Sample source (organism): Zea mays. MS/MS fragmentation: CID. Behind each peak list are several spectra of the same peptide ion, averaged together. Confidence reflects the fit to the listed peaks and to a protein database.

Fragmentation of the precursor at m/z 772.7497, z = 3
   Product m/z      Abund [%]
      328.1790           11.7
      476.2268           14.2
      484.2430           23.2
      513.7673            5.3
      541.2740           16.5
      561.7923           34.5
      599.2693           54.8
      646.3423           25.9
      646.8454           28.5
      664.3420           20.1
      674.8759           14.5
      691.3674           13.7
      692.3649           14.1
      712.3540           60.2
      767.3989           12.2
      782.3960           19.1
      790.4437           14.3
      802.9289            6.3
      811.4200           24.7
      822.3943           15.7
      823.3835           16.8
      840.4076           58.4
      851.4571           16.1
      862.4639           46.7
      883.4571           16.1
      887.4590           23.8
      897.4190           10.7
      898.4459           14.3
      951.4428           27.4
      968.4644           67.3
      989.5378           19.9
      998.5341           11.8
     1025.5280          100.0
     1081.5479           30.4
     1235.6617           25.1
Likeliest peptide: DLVLGHGGLYPLLQQLN[+0.9840]EHAK
Confidence in the match: very high
Runners-up: n/a
Elemental formula: C105H166N28O31
Cleavages seen: 11 of 20
Order taken from the database: D1-V3, L4-G7, G8-L9, E18-K21
Ion assignments: y4 at 484.2430, y5 +N[+0.9840] at 599.2693, y6 +L at 712.3540, y7 +Q at 840.4076, y8 +Q at 968.4644, y9 +L at 1081.5479, y9++ at 541.2740, y11++ +PL at 646.3423, b3 +DLV at 328.1790, b7 at 692.3649, b9 +GL at 862.4639, b10 +Y at 1025.5280, b11++ +P at 561.7923, b12 +L at 1235.6617, b13++ +L at 674.8759, b15++ +QQ at 802.9289, y7-H2O at 822.3943, y7-NH3 at 823.3835, y8-NH3 at 951.4428, y8-NH3++ at 476.2268, y11++ M+1 at 646.8454